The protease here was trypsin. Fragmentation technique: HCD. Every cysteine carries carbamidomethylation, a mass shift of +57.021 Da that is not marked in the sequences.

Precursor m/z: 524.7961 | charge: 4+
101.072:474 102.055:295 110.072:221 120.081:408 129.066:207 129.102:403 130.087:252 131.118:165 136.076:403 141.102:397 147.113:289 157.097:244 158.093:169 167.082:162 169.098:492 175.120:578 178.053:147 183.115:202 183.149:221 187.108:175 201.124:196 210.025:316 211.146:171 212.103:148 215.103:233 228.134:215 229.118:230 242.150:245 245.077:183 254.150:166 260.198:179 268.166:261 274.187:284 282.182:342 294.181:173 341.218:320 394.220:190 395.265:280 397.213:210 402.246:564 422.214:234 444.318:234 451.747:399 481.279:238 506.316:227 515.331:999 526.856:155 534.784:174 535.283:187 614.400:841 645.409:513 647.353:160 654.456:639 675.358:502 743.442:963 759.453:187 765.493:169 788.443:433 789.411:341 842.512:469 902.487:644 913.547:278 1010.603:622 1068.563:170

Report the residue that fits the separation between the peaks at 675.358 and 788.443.
The distance between the peaks is 113.085, which fits the residue mass of leucine or isoleucine (L/I), 113.084.

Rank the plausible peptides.
IGNHPGVLNPSPAVEVLQVR
Certainty: very strong

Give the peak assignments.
{"imm Q": 101.072, "imm E": 102.055, "imm H": 110.072, "internal GV-CO": 129.102, "internal PA-CO": 141.102, "internal GV": 157.097, "y1-NH3": 158.093, "internal PA": 169.098, "y1": 175.120, "internal VE-CO": 201.124, "internal NP": 212.103, "internal LN": 228.134, "internal VE": 229.118, "internal LQ": 242.150, "internal PGV": 254.150, "internal PAV": 268.166, "y2": 274.187, "internal VLQ": 341.218, "a4": 394.220, "y3": 402.246, "b4": 422.214, "b9^2+": 451.747, "internal PGVLN": 481.279, "y4": 515.331, "b11-H2O^2+": 534.784, "b11-H2O^2+ iso1": 535.283, "y5": 614.400, "b7": 675.358, "y6": 743.442, "b8": 788.443, "y7": 842.512, "b9": 902.487, "y8": 913.547, "y9": 1010.603, "b11-H2O": 1068.563}

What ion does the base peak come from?
At m/z 515.331: y4, corresponding to the last 4 residues (LQVR), charge 1+.

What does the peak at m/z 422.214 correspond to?
mz=422.214; ion=b4; description=the first 4 residues (IGNH), charge 1+

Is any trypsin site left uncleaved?
None.